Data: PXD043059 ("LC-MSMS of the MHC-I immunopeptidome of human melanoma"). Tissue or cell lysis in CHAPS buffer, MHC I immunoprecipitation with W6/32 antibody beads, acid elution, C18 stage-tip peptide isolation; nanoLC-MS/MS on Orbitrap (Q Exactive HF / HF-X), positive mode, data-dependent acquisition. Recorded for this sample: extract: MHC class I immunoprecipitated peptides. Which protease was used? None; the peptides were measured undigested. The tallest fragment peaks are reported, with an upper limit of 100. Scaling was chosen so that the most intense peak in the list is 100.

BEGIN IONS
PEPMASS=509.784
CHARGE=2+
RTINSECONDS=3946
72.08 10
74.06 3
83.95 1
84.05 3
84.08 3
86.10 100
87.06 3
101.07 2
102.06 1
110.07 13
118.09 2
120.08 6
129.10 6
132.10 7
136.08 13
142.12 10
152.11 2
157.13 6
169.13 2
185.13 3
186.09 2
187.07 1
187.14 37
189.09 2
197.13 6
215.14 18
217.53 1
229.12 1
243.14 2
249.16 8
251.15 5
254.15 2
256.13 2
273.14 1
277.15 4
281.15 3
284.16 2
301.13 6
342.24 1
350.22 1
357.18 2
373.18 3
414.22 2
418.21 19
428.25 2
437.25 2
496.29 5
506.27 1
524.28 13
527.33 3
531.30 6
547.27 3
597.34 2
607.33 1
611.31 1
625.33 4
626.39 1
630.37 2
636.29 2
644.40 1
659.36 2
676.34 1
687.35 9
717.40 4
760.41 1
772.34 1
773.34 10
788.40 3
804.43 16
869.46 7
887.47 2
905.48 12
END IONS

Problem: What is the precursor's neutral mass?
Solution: That works out to 1017.553 Da: (m/z − 1.00728) × 2.

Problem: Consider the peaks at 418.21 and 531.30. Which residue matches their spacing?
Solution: The residue matching the gap of 113.09 is leucine or isoleucine (L/I), residue mass 113.08.

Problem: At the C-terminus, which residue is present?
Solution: V = valine.

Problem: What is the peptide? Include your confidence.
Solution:
1) ITSSVLHYV (99%)

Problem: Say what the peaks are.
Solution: Imm-L/I (86.10) | a2 (187.14) | y3 (418.21) | b2 (215.14) | y7 (804.43) | Imm-H (110.07) | Imm-Y (136.08) | y8 (905.48) | Imm-V (72.08) | b2-18 (197.13) | internal HY (301.13) | y4 (531.30) | internal LH (251.15) | y6 (717.40) | Imm-T (74.06) | y2 (281.15) | y5 (630.37) | y1 (118.09) | internal LHY (414.22) | internal SVLH (437.25) | internal TS (189.09) | y8-18 (887.47) | b3-18 (284.16) | internal HY-28 (273.14) | internal VLH (350.22)

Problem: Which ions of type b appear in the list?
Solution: b2.

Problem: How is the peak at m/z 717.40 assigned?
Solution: For m/z 717.40, the assignment is y6: the last 6 residues (SVLHYV), charge 1+.

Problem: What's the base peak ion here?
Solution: The peak at m/z 86.10 is Imm-L/I: the immonium ion of leucine or isoleucine.

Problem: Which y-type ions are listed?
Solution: y1, y2, y3, y4, y5, y6, y7 and y8.